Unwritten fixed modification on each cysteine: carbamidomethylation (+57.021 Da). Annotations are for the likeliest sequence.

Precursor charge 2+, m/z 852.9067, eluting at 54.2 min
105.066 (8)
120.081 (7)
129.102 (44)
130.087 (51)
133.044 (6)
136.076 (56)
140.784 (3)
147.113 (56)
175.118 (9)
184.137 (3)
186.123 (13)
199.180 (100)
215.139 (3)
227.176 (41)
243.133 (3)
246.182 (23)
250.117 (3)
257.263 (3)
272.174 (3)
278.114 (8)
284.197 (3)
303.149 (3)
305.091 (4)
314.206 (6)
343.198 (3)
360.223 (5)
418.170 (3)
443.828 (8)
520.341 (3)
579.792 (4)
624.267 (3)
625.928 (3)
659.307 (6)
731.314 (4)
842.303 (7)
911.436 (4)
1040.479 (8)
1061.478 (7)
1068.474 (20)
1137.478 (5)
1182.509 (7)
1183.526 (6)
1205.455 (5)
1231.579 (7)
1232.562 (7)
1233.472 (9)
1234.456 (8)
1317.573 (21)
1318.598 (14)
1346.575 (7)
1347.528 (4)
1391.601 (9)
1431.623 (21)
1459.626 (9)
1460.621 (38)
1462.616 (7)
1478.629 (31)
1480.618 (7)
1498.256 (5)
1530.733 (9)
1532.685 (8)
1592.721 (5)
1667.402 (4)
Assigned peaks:
a2 199.180
y1 147.113
imm. Y 136.076
y1-17 130.087
y1-18 129.102
b2 227.176
y12-18 1460.621
y12 1478.629
y2 246.182
b9 1068.474
b12 1459.626
y11 1391.601
a9 1040.479
internal NY 278.114
y10 1231.579
b10 1182.509
y8 1061.478
b3 314.206
imm. C(cam) 133.044
y3 360.223
internal SCG 305.091
y12-17^2+ 731.314
y3-17 343.198
internal NY-28 250.117
Sequences that fit:
1. ILSCGLCLENYNVK, carrying a sodium ion in place of a proton (+21.982 Da) at an undetermined site 0.90
Source protein: Selenium metabolism protein YedF (yedF, A0A0B7GUF4)

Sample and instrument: Enzyme: trypsin. The peptides were measured on Q Exactive.